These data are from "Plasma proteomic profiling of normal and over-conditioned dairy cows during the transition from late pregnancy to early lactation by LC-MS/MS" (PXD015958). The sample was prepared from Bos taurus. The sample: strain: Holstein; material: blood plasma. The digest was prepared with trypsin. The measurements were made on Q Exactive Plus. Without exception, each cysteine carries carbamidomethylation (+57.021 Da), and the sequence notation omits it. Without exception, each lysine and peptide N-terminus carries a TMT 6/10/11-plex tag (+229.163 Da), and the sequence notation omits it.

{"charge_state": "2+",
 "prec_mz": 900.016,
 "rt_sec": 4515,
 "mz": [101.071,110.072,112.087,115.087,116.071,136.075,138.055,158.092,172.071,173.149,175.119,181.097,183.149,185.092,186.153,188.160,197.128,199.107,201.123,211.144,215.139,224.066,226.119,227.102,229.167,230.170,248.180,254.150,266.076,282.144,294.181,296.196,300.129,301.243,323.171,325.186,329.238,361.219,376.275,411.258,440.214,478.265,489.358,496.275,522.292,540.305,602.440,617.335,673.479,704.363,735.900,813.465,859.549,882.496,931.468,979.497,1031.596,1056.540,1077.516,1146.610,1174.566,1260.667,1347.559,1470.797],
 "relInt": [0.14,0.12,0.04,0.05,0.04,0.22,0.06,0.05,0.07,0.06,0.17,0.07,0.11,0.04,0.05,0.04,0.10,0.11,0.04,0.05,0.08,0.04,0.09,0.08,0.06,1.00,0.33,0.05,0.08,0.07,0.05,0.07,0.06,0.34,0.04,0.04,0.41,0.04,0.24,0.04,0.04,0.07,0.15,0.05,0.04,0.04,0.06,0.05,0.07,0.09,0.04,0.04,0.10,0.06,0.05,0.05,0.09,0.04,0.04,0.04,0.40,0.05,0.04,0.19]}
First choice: VPINDGN(+0.98)GEAILK (prob. 0.95)
PTMs: deamidation on N7
Monoisotopic mass: 1798.0242 Da
Intensity explained: 43%
Protein's organism: Bos taurus
Precursor neutral mass: 1798.017 Da
Order not shown by the fragments: P2-I3, G6-N7, G8-E9
Fragment matches:
intact tag	230.170
a1	301.243
internal PIN	325.186
b1	329.238
y1	376.275
internal PIND	440.214
y2	489.358
y3	602.440
y4	673.479
y12++	735.900
y6	859.549
b8-H2O	979.497
y8	1031.596
y9	1146.610
y10	1260.667
y12	1470.797